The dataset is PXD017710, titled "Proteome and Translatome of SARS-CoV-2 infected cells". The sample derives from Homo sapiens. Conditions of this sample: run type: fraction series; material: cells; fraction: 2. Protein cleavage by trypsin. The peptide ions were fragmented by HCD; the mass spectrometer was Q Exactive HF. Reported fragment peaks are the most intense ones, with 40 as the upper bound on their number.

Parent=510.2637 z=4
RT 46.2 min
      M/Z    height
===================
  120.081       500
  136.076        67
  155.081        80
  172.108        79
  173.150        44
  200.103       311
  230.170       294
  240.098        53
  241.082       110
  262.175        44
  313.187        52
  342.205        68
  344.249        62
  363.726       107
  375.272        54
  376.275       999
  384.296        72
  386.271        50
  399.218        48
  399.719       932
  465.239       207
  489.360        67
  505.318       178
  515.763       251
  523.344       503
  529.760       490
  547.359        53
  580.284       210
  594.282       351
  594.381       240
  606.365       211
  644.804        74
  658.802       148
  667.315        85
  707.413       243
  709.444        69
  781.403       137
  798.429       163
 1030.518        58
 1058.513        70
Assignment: (+229.16)-RPAEDMEEEQAFK(+229.16) [99%]
Molecular formula: C82[13C]8H142N20[15N]2O29S | Theoretical neutral mass: 2037.0243 Da | Error: +0.7 ppm | Matched intensity: 72% | Bond coverage: 10 of 12 | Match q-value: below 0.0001 | Source protein: Heterogeneous nuclear ribonucleoprotein K (HNRNPK, P61978) | Position in protein: 22-34 | Organism: Homo sapiens
Peaks accounted for: immonium F = 120.081; internal QA-CO = 172.108; internal QA = 200.103; cleaved tag = 230.170; y2++ = 262.175; b4++ = 342.205; y1 = 376.275; b1 = 386.271; b5++ = 399.719; b6++ = 465.239; y2 = 523.344; b7++ = 529.760; b8++ = 594.282; y3 = 594.381; b9++ = 658.802; b5-NH3 = 781.403; b5 = 798.429; a7 = 1030.518; b7 = 1058.513